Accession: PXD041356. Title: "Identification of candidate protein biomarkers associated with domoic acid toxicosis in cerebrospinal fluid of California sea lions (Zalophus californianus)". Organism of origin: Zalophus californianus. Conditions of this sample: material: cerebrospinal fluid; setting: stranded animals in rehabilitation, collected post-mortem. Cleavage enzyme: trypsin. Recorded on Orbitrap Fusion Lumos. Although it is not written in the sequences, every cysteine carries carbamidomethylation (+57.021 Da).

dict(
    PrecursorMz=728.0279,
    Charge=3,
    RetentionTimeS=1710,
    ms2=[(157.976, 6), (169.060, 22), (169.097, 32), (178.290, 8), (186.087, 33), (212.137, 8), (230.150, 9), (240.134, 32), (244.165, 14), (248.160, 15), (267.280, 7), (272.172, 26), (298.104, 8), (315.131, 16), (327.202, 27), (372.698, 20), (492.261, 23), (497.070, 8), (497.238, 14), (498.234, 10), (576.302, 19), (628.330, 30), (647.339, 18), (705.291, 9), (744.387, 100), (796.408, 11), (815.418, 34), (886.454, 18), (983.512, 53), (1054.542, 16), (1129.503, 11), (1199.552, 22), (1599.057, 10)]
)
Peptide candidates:
  GQEAGEPTKTEAPAAPAAQETK (confidence 0.90)
PTMs: none
Molecular formula: C91H148N26O36
Intensity explained: 81%
Backbone bonds with an ion: 10 of 21
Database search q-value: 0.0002
Protein: Brain acid soluble protein 1 (BASP1, A0A6J2E201)
Protein's organism: Zalophus californianus
Precursor neutral mass: 2181.062 Da
Order not fixed by the main ion series: G1-Q2, A4-E11, A18-E20, T21-K22
Ions assigned: y2 +TK at 248.160, y5 +AQE at 576.302, y6 +A at 647.339, y7 +P at 744.387, y7++ at 372.698, y8 +A at 815.418, y9 +A at 886.454, y10 +P at 983.512, y10++ at 492.261, y11 +A at 1054.542, b2 +GQ at 186.087, b3 +E at 315.131, b12 at 1199.552, y2-H2O at 230.150, b2-NH3 at 169.060, b3-NH3 at 298.104, AP internal at 169.097, APA internal at 240.134, PTK internal at 327.202, PAAQE internal at 497.238, PTKTEA internal at 628.330